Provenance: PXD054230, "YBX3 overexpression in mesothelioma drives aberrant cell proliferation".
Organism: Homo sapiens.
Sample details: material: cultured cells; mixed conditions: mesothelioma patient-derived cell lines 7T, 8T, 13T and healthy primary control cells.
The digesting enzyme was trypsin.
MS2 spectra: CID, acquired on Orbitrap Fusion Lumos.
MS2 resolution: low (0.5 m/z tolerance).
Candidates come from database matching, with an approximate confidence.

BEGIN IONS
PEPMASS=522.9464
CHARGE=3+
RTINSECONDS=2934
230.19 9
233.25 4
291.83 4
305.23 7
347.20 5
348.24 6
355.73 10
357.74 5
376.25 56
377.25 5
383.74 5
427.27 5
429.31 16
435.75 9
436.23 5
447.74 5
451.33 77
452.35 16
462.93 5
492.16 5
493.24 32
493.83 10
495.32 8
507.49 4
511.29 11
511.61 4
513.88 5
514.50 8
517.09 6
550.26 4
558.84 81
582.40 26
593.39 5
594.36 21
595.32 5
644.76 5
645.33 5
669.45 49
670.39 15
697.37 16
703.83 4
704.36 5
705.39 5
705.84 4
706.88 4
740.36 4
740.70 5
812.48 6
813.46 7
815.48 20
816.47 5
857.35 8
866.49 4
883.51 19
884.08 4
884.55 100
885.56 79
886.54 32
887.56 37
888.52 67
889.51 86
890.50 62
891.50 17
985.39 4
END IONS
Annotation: 355.73 [y3++]; 429.31 [b5++]; 435.75 [y4++]; 451.33 [y1]; 452.35 [y1 iso1]; 493.24 [b6++]; 511.29 [a2]; 558.84 [b7++]; 582.40 [y2]; 697.37 [b4]; 857.35 [b5]; 985.39 [b6]
Suggested sequence: [+304.2071]-YASAC[+57.0215]QMK[+304.2071] (fairly confident, 90%)
Modifications: a TMTpro tag on the N-terminus, carbamidomethylation on C5 and a TMTpro tag on K8 | Monoisotopic mass: 1565.8191 Da | Cleavages seen: 4 of 7 | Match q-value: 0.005 | Protein: Cation-independent mannose-6-phosphate receptor (IGF2R, P11717) | Protein positions: 826-833 | Stretches of unproven order: Y1-A4